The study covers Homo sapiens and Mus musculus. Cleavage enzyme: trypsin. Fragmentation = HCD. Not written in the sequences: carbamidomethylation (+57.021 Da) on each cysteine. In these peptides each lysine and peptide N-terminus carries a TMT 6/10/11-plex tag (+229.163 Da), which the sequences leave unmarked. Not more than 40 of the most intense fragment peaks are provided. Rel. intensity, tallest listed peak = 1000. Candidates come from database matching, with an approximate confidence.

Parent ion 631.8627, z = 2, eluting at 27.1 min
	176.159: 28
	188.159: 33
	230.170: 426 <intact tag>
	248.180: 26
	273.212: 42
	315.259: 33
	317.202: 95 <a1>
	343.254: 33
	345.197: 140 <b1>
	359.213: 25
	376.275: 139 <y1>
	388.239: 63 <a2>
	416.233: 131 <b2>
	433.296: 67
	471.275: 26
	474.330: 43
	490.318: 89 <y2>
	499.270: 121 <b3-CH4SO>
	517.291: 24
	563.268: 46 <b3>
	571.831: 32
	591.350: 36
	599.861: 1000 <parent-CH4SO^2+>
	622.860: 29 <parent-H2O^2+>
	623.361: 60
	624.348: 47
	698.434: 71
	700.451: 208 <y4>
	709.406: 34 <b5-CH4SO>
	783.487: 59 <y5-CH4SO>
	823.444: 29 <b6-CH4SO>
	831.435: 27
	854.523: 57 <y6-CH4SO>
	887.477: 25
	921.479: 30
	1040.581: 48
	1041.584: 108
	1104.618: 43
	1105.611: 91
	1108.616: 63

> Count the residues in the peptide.
7 residues in total.

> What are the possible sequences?
DAM(ox)PINK (prob. 0.95)

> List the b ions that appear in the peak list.
b1, b2 and b3.

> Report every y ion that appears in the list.
y1, y2 and y4.

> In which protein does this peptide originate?
ATP-dependent zinc metalloprotease YME1L1 (YME1L1, Q96TA2, Homo sapiens), residues 612 to 618 (shared; other genes: 1).

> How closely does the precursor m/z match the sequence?
The calculated value is m/z 631.8626, and the resulting error is +0.2 ppm.